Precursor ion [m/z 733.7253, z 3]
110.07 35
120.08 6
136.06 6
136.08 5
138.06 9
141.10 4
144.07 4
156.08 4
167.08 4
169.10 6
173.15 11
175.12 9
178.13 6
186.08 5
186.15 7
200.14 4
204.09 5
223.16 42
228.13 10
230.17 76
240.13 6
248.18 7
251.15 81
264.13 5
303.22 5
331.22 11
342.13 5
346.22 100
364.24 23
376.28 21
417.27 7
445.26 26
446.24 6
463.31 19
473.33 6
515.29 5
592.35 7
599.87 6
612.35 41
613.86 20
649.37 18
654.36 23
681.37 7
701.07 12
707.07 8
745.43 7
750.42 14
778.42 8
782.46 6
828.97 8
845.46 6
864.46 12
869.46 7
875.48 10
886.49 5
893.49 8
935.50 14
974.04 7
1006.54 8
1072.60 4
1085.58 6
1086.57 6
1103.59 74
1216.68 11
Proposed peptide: (+229.16)-TNPPTQ(+0.98)K(+229.16)PPS(+79.97)PPVSGR (99%)
PTMs: a TMT 6/10/11-plex tag on the N-terminus, deamidation on Q6, a TMT 6/10/11-plex tag on K7 and phosphorylation on S10 | Theoretical neutral mass: 2198.1502 Da | Precursor mass error: +1.7 ppm | Share of listed intensity explained: 28% | Backbone bonds with an ion: 7 of 15 | Source protein: Abl interactor 1 (Abi1, Q8CBW3) | Protein positions: 174-189 | Precursor neutral mass: 2198.154 Da
Marked peaks:
175.12 → y1
230.17 → intact tag
303.22 → a1
331.22 → b1
417.27 → a2
445.26 → b2
515.29 → y5
612.35 → y6
613.86 → b7²⁺
681.37 → y7-H3PO4
701.07 → precursor-H3PO4³⁺
745.43 → b10-H3PO4²⁺
778.42 → y8-H3PO4
782.46 → internal PPTQ(+0.98)K(+229.16)
828.97 → y14-H3PO4²⁺
869.46 → b6
875.48 → y9-H3PO4

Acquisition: organism=Mus musculus. Conditions of this sample: strain: C57BL/6J; material: pancreatic islets.